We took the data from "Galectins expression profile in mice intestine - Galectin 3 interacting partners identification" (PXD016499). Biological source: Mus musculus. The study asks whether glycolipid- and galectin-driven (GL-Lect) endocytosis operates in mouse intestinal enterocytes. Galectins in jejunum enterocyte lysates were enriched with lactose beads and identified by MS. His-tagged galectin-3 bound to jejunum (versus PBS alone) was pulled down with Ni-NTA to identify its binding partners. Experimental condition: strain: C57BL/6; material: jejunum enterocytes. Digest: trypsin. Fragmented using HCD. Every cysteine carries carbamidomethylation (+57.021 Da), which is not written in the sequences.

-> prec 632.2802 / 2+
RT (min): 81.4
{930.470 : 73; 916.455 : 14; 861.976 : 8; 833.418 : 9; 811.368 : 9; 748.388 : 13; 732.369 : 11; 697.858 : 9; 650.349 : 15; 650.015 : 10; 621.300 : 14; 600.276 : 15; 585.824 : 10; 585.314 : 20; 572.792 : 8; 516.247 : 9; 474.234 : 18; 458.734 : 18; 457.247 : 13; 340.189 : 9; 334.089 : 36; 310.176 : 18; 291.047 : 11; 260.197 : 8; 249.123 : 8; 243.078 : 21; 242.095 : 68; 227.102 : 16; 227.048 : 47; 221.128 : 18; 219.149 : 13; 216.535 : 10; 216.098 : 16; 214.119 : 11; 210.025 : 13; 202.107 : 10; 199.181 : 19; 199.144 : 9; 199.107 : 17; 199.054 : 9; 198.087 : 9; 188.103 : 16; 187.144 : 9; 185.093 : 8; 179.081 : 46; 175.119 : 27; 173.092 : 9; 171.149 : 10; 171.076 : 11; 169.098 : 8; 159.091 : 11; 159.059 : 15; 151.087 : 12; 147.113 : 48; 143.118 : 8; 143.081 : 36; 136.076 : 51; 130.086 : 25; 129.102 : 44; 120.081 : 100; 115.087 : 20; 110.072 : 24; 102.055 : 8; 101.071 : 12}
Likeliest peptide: (ac)-CMPTFQFYK [80%]
Interpreted peaks:
imm F	120.08
y7	930.47
imm Y	136.08
y1	147.11
y1-H2O	129.10
b2	334.09
y1-NH3	130.09
y2	310.18
int. PTFQ	474.23
int. PTFQF	621.30
y3	457.25
imm Q	101.07
y5	732.37
y6	833.42